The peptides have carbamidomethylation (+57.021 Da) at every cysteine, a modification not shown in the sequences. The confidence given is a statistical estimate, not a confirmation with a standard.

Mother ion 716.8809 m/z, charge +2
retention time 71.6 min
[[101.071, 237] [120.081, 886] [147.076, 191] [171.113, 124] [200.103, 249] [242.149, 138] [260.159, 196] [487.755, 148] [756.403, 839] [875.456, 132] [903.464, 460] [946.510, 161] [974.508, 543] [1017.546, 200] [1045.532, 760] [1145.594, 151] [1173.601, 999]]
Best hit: ARLESAQFAAQLGA
Estimated probability: 90%
Alternatives: nothing close
Chemical formula: C62H101N19O20; Theoretical neutral mass: 1431.7470 Da; Explained intensity: 96%; Bond coverage: 6 of 13; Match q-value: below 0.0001; Precursor neutral mass: 1431.747 Da
Labelled peaks: Q immonium at 101.071, F immonium at 120.081, y2 at 147.076, internal LG at 171.113, internal AQ at 200.103, y3-18 at 242.149, y3 at 260.159, b9^2 at 487.755, b7 at 756.403, b8 at 903.464, a9 at 946.510, b9 at 974.508, a10 at 1017.546, b10 at 1045.532, b11 at 1173.601

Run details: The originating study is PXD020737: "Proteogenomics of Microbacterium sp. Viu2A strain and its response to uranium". Sample species: Microbacterium sp. The sample: strain: Viu2A. Digestion enzyme: trypsin. Acquired on Q Exactive HF.